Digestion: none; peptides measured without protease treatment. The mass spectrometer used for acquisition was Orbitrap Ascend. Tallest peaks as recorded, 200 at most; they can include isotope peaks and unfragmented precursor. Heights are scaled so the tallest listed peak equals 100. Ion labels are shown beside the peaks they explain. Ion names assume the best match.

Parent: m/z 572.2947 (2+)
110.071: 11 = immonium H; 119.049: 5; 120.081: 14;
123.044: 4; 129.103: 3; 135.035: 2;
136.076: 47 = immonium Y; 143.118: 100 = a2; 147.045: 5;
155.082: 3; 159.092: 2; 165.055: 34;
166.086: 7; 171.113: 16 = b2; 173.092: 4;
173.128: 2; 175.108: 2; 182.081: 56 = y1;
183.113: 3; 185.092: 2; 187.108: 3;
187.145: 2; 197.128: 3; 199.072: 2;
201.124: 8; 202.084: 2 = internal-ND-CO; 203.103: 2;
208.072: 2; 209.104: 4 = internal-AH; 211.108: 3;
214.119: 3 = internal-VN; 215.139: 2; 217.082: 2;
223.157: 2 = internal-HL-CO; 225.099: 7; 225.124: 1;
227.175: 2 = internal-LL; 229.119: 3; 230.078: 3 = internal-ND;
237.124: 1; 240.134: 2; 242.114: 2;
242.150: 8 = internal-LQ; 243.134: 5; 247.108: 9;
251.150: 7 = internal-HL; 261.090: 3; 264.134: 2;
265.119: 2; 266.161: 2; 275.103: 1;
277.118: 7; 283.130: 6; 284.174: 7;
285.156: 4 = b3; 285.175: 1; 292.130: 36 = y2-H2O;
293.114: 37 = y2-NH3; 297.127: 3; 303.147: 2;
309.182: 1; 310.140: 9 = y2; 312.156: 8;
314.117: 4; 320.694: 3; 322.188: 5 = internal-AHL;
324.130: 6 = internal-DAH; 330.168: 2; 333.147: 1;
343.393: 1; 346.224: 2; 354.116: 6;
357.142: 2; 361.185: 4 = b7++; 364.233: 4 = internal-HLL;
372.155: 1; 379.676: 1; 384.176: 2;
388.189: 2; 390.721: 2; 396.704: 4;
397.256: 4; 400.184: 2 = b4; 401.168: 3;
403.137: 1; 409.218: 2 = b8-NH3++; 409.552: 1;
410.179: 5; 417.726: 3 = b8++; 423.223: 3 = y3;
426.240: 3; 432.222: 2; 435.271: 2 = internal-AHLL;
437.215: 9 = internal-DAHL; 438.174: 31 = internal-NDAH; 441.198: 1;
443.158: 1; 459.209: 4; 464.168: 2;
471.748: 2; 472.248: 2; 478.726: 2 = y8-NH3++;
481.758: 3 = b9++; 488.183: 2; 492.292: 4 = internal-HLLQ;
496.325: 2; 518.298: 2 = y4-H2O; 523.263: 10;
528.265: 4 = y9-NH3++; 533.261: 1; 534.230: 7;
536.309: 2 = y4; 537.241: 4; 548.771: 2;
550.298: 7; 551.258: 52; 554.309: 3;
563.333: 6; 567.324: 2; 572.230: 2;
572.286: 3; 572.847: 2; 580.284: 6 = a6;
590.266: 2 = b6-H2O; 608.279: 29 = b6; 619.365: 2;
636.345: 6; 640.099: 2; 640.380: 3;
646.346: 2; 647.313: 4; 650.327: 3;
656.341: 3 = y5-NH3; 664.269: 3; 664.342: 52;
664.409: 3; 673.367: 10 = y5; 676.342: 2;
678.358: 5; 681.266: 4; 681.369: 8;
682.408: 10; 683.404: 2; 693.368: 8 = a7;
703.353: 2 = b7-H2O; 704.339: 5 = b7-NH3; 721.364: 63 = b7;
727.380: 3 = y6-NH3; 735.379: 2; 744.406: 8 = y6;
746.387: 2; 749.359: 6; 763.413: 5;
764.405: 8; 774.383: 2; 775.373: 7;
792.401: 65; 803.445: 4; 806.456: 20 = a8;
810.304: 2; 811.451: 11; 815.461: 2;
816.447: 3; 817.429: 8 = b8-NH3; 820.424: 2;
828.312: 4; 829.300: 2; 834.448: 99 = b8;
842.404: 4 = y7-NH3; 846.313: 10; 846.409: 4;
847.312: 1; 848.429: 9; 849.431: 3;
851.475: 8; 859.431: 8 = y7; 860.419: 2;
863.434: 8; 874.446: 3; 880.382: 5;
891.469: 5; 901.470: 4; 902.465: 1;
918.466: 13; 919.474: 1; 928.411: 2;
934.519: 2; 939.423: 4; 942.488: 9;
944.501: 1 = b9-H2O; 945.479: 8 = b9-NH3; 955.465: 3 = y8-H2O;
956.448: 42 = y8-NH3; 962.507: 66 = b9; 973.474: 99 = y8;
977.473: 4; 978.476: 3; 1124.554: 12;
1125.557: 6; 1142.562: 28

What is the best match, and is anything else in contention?
AVNDAHLLQY
Certainty: 99%
Lower-ranked matches: none found
Probable co-eluting peptide: EAMEWVIHK, 2+, precursor 571.79. Ions: 284.174: y2 | 397.256: y3 | 496.325: y4 | 682.408: y5 | 811.451: y6 | 942.488: y7